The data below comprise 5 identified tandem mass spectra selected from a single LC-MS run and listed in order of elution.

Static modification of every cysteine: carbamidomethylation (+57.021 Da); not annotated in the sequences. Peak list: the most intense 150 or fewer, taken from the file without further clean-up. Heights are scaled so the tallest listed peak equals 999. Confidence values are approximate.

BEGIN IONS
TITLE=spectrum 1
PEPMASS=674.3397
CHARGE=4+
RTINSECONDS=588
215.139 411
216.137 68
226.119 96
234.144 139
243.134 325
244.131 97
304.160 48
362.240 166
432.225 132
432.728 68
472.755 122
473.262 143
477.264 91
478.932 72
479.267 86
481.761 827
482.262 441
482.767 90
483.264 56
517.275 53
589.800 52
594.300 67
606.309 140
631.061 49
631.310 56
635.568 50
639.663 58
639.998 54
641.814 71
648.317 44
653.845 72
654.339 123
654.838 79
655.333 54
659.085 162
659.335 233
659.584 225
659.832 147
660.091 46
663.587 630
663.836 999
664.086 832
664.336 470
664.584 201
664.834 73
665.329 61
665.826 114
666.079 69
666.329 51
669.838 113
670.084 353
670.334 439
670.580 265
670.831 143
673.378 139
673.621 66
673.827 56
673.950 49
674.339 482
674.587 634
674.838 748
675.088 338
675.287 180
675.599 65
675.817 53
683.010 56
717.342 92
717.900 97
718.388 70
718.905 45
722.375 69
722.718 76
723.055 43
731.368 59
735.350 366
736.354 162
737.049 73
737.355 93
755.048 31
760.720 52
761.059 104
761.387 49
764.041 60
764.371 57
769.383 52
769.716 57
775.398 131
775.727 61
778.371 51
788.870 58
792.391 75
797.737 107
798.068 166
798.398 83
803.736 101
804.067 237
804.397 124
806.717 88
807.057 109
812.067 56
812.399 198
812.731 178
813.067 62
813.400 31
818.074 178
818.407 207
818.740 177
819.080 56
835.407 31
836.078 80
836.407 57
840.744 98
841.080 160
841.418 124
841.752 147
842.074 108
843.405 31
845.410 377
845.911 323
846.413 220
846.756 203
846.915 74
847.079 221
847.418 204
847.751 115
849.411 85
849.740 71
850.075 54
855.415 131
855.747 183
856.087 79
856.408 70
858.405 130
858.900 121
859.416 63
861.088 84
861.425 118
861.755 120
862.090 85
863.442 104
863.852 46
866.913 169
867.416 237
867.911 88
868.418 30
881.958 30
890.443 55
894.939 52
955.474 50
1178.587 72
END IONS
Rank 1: [Carbamyl]-IEEDKKETEDKKTDVKEEDKSK
Confidence in the match: confident
Formula: C111H188N30O47 | Theoretical neutral mass: 2693.3243 Da | Precursor error: +2.0 ppm | Backbone bonds with an ion: 15 of 21 | Organism: Homo sapiens | Observed mass: 2693.330 Da | Order not shown by the fragments: I1-E2, K5-E7, T8-E9, T13-D14, S21-K22
Interpreted peaks:
m/z 481.761: y8^2
m/z 674.838: precursor^4 2nd isotope
m/z 674.587: precursor^4 isotope
m/z 674.339: precursor^4
m/z 482.262: y8^2 isotope
m/z 670.334: precursor-17^4 isotope
m/z 735.350: y6
m/z 670.084: precursor-17^4
m/z 675.088: precursor^4 3rd isotope
m/z 670.580: precursor-17^4 2nd isotope
m/z 867.416: b14^2 isotope
m/z 804.067: y20^3 isotope
m/z 866.913: b14^2
m/z 362.240: y3
m/z 736.354: y6 isotope
m/z 670.831: precursor-17^4 3rd isotope
m/z 606.309: y5
m/z 234.144: y2
m/z 432.225: y7^2
m/z 775.398: y13^2
m/z 858.405: b14-17^2
m/z 804.397: y20^3 2nd isotope
m/z 472.755: y8-18^2
m/z 858.900: b14-17^2 isotope
m/z 669.838: precursor-18^4
m/z 863.442: y7
m/z 761.059: y19^3 isotope
m/z 803.736: y20^3
m/z 717.900: y12^2
m/z 737.355: y6 2nd isotope
m/z 717.342: y6-18
m/z 477.264: y4
m/z 482.767: y8^2 2nd isotope
m/z 867.911: b14^2 2nd isotope
m/z 479.267: y12^3 isotope
m/z 478.932: y12^3
m/z 653.845: y11^2
m/z 1178.587: y10
m/z 722.375: y18^3
m/z 216.137: y2-18
m/z 432.728: y7^2 isotope
m/z 483.264: y8^2 3rd isotope
m/z 890.443: y15^2
m/z 517.275: y13^3
m/z 760.720: y19^3
m/z 769.383: b6-17
m/z 589.800: y10^2
m/z 778.371: b19^3
m/z 761.387: y19^3 2nd isotope
m/z 868.418: b14^2 3rd isotope

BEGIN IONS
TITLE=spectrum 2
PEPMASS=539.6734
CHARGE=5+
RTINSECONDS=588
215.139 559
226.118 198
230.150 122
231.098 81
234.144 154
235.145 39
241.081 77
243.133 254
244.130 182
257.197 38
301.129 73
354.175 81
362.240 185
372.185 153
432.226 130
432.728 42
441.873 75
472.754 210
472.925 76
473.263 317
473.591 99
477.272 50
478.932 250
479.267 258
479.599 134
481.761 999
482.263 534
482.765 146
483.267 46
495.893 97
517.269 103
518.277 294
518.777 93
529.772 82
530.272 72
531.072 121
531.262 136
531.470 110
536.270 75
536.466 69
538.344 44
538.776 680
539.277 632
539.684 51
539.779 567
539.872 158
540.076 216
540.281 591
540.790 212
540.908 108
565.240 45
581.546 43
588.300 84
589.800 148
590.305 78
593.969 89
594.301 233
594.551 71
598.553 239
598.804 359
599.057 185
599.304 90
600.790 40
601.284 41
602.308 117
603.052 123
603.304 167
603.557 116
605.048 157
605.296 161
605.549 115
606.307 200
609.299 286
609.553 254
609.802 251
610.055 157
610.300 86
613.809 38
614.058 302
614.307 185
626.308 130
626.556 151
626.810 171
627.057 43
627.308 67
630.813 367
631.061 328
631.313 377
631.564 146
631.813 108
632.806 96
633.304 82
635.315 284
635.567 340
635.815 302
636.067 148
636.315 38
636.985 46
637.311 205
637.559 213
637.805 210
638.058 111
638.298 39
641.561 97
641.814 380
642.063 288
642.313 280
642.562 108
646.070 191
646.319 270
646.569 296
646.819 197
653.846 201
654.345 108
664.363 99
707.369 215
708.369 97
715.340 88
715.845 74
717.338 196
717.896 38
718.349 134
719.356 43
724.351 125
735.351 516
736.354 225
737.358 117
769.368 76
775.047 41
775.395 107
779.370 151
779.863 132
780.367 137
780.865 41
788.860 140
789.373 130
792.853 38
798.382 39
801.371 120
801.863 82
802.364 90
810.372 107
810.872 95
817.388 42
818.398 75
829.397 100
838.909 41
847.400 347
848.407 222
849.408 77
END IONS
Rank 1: [Carbamyl]-IEEDKKETEDKKTDVKEEDKSK
Confidence in the match: confident
Formula: C111H188N30O47 | Theoretical neutral mass: 2693.3243 Da | Precursor error: +2.3 ppm | Backbone bonds with an ion: 13 of 21 | Organism: Homo sapiens | Observed mass: 2693.331 Da | Order not shown by the fragments: I1-K6, T8-E9, T13-D14, S21-K22
Interpreted peaks:
m/z 481.761: y8^2
m/z 482.263: y8^2 isotope
m/z 735.351: y6
m/z 479.267: y12^3 isotope
m/z 478.932: y12^3
m/z 736.354: y6 isotope
m/z 472.754: y8-18^2
m/z 653.846: y11^2
m/z 606.307: y5
m/z 717.338: y6-18
m/z 362.240: y3
m/z 234.144: y2
m/z 589.800: y10^2
m/z 482.765: y8^2 2nd isotope
m/z 479.599: y12^3 2nd isotope
m/z 432.226: y7^2
m/z 737.358: y6 2nd isotope
m/z 654.345: y11^2 isotope
m/z 517.269: y13^3
m/z 593.969: y15^3
m/z 588.300: y5-18
m/z 590.305: y10^2 isotope
m/z 769.368: b6-17
m/z 536.270: precursor-17^5
m/z 536.466: precursor-17^5 isotope
m/z 477.272: y4
m/z 483.267: y8^2 3rd isotope
m/z 636.985: y16^3
m/z 432.728: y7^2 isotope
m/z 235.145: y2 isotope
m/z 717.896: y12^2

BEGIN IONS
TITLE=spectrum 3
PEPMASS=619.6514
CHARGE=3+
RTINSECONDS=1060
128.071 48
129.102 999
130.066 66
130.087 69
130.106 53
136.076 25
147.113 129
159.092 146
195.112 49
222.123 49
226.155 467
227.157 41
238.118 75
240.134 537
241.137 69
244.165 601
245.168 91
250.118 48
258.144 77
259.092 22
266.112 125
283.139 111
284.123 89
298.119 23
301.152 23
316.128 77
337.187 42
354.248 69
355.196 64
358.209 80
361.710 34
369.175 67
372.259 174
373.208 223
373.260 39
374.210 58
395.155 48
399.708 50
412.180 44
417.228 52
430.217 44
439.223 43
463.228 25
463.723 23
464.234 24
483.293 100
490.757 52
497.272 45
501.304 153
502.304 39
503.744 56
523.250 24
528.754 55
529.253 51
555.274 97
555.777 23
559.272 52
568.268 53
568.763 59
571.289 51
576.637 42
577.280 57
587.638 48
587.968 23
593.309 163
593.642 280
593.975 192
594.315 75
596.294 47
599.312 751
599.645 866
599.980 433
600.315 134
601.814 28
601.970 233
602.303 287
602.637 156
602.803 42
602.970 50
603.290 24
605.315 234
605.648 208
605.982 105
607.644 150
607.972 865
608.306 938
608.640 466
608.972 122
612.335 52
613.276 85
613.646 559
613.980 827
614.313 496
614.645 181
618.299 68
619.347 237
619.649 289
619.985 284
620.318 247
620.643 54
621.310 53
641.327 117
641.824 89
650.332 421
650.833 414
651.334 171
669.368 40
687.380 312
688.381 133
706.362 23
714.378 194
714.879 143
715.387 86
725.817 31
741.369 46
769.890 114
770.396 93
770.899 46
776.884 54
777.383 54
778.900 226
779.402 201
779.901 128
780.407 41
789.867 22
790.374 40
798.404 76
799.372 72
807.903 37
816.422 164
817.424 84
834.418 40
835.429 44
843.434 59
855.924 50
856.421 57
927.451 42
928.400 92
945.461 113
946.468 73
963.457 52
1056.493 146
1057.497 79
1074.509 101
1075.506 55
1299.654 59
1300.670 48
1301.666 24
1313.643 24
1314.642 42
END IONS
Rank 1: [Carbamyl]-EKEKPKEEEWEKPK
Confidence in the match: confident
Formula: C82H129N21O28 | Theoretical neutral mass: 1855.9316 Da | Precursor error: +0.4 ppm | Backbone bonds with an ion: 11 of 13 | Organism: Homo sapiens | Observed mass: 1855.932 Da | Order not shown by the fragments: E1-K2, P5-K6
Interpreted peaks:
m/z 129.102: y1-18
m/z 613.980: precursor-17^3
m/z 244.165: y2
m/z 613.646: precursor-18^3
m/z 240.134: KE-18 internal
m/z 614.313: precursor-17^3 isotope
m/z 226.155: y2-18
m/z 650.332: y10^2
m/z 650.833: y10^2 isotope
m/z 687.380: y5
m/z 619.649: precursor^3
m/z 619.985: precursor^3 isotope
m/z 620.318: precursor^3 2nd isotope
m/z 778.900: y12^2
m/z 779.402: y12^2 isotope
m/z 714.378: y11^2
m/z 614.645: precursor-17^3 2nd isotope
m/z 372.259: y3
m/z 651.334: y10^2 2nd isotope
m/z 816.422: y6
m/z 501.304: y4
m/z 1056.493: y8-18
m/z 159.092: imm(W)
m/z 714.879: y11^2 isotope
m/z 688.381: y5 isotope
m/z 147.113: y1
m/z 779.901: y12^2 2nd isotope
m/z 641.327: y10-18^2
m/z 769.890: y12-18^2
m/z 945.461: y7
m/z 283.139: b2-18
m/z 1074.509: y8
m/z 483.293: y4-18
m/z 770.396: y12-18^2 isotope
m/z 245.168: y2 isotope
m/z 284.123: b2-17
m/z 641.824: y10-18^2 isotope
m/z 715.387: y11^2 2nd isotope
m/z 817.424: y6 isotope
m/z 1057.497: y8-18 isotope
m/z 258.144: KE internal
m/z 316.128: EW internal
m/z 798.404: y6-18
m/z 946.468: y7 isotope
m/z 130.087: y1-17
m/z 354.248: y3-18
m/z 241.137: KE-18 internal isotope
m/z 355.196: EKP internal
m/z 1299.654: y10
m/z 856.421: b13^2 isotope
m/z 528.754: y8-18^2
m/z 1075.506: y8 isotope
m/z 130.106: y1-18 isotope
m/z 529.253: y8-18^2 isotope
m/z 855.924: b13^2
m/z 399.708: y6-18^2
m/z 770.899: y12-18^2 2nd isotope
m/z 412.180: b3-18
m/z 927.451: y7-18
m/z 337.187: EKP-18 internal
m/z 227.157: y2-18 isotope
m/z 780.407: y12^2 3rd isotope
m/z 669.368: y5-18
m/z 502.304: y4 isotope
m/z 373.260: y3 isotope
m/z 298.119: EW-18 internal
m/z 301.152: b2
m/z 259.092: EE internal

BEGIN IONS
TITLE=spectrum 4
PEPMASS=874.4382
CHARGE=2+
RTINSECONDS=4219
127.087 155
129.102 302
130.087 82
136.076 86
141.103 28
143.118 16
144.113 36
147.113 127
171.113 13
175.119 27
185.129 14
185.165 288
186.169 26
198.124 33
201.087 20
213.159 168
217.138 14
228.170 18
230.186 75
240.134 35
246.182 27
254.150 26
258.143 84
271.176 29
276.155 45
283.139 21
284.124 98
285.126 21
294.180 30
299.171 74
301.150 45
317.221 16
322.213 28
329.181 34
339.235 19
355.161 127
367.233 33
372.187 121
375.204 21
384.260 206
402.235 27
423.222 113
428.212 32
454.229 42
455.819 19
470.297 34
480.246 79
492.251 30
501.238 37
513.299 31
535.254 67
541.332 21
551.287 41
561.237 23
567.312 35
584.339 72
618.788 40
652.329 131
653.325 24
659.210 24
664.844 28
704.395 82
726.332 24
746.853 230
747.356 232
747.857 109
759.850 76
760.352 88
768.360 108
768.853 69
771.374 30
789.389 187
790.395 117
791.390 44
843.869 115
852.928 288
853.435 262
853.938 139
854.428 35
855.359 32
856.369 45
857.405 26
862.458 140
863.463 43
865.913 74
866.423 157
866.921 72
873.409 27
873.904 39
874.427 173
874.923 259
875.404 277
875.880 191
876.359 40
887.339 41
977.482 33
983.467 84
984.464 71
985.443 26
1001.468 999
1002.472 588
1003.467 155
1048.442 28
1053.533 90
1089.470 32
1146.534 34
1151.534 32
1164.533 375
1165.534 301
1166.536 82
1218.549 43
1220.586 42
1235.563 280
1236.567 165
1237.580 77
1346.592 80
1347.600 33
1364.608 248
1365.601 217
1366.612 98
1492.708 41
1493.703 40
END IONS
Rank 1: [Carbamyl]-IVKEAYPDHTQFEK
Confidence in the match: confident
Formula: C79H118N20O25 | Theoretical neutral mass: 1746.8577 Da | Precursor error: +2.4 ppm | Backbone bonds with an ion: 11 of 13 | Organism: Homo sapiens | Observed mass: 1746.862 Da | Order not shown by the fragments: I1-V2, P7-D8
Interpreted peaks:
m/z 1001.468: y8
m/z 1002.472: y8 isotope
m/z 1164.533: y9
m/z 129.102: a1
m/z 1165.534: y9 isotope
m/z 1235.563: y10
m/z 1364.608: y11
m/z 747.356: y12^2 isotope
m/z 746.853: y12^2
m/z 1365.601: y11 isotope
m/z 384.260: b3
m/z 789.389: y6
m/z 1236.567: y10 isotope
m/z 1003.467: y8 2nd isotope
m/z 652.329: y5
m/z 147.113: y1
m/z 790.395: y6 isotope
m/z 423.222: y3
m/z 747.857: y12^2 2nd isotope
m/z 1366.612: y11 2nd isotope
m/z 136.076: imm(Y)
m/z 983.467: y8-18
m/z 258.143: y2-18
m/z 130.087: y1-17
m/z 1166.536: y9 2nd isotope
m/z 1346.592: y11-18
m/z 480.246: b8^2
m/z 1237.580: y10 2nd isotope
m/z 865.913: precursor-17^2
m/z 584.339: b5
m/z 984.464: y8-18 isotope
m/z 276.155: y2
m/z 1218.549: y10-17
m/z 1492.708: y12
m/z 551.287: y4
m/z 1493.703: y12 isotope
m/z 501.238: y8^2
m/z 567.312: b5-17
m/z 329.181: KEA internal
m/z 1146.534: y9-18
m/z 367.233: b3-17
m/z 1347.600: y11-18 isotope
m/z 513.299: b4
m/z 771.374: y6-18
m/z 201.087: EA internal
m/z 228.170: a2

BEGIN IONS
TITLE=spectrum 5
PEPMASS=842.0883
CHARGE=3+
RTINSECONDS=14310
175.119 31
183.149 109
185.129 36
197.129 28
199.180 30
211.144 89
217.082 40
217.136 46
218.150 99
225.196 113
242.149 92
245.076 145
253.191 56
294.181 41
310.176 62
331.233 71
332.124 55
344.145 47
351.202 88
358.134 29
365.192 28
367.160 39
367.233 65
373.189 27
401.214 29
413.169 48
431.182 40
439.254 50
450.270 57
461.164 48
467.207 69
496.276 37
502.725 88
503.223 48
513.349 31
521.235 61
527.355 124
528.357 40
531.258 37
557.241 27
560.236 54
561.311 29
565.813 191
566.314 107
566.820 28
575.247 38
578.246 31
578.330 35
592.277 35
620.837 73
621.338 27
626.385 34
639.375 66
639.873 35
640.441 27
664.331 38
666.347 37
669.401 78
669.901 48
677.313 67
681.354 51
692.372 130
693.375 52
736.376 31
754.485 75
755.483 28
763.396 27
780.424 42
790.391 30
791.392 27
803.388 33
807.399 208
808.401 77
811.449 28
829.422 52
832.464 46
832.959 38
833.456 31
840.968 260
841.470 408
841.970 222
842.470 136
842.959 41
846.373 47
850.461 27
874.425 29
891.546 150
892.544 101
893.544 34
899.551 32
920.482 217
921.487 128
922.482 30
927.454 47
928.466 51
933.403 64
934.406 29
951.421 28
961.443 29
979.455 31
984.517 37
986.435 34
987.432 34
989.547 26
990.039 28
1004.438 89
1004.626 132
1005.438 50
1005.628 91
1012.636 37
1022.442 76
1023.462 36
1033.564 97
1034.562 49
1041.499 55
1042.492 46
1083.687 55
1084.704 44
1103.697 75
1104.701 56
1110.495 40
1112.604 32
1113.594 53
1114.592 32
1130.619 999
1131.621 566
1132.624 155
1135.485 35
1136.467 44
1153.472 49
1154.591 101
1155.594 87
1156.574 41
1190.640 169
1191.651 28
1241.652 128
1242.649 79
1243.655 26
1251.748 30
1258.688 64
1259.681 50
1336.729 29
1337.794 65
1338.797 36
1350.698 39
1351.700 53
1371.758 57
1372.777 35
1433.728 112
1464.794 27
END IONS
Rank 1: [Carbamyl]-DSFKAGGSASAMLQPLLDNQVGFK
Confidence in the match: fairly confident
Formula: C110H174N30O36S | Theoretical neutral mass: 2523.2428 Da | Precursor error: +0.1 ppm | Backbone bonds with an ion: 14 of 23 | Organism: Homo sapiens | Observed mass: 2523.243 Da | Order not shown by the fragments: D1-K4, G6-S10, A11-M12, F23-K24
Interpreted peaks:
m/z 1130.619: y10
m/z 1131.621: y10 isotope
m/z 920.482: y8
m/z 807.399: y7
m/z 565.813: y10^2
m/z 1132.624: y10 2nd isotope
m/z 692.372: y6
m/z 921.487: y8 isotope
m/z 1241.652: y11-17
m/z 183.149: PL-28 internal
m/z 566.314: y10^2 isotope
m/z 1033.564: y9
m/z 242.149: LQ internal
m/z 1004.438: b11-18
m/z 211.144: PL internal
m/z 351.202: y3
m/z 502.725: b11-18^2
m/z 1242.649: y11-17 isotope
m/z 808.401: y7 isotope
m/z 620.837: y11-18^2
m/z 467.207: b10-18^2
m/z 1258.688: y11
m/z 933.403: b10-18
m/z 521.235: b4
m/z 450.270: y4
m/z 1371.758: y12
m/z 1113.594: y10-17
m/z 693.375: y6 isotope
m/z 681.354: PLLDNQ internal
m/z 439.254: PLLD internal
m/z 1005.438: b11-18 isotope
m/z 1259.681: y11 isotope
m/z 1034.562: y9 isotope
m/z 503.223: b11-18^2 isotope
m/z 846.373: b9-18
m/z 1136.467: b12-17
m/z 294.181: y2
m/z 575.247: b5-17
m/z 1135.485: b12-18
m/z 592.277: b5
m/z 578.330: y5
m/z 1114.592: y10-17 isotope
m/z 1112.604: y10-18
m/z 358.134: DNQ internal
m/z 934.406: b10-18 isotope
m/z 951.421: b10
m/z 566.820: y10^2 2nd isotope
m/z 373.189: MLQ internal
m/z 621.338: y11-18^2 isotope
m/z 1243.655: y11-17 2nd isotope

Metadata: Species: Homo sapiens. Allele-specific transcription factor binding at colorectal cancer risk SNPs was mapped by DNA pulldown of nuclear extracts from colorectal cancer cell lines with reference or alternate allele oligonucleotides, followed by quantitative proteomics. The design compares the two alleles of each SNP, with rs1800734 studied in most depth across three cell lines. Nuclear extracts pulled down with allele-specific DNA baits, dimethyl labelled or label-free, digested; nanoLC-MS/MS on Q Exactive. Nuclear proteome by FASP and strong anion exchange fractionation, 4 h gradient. Recorded for this sample: strain: LoVo. The sample was digested using trypsin. Fragmentation type: HCD.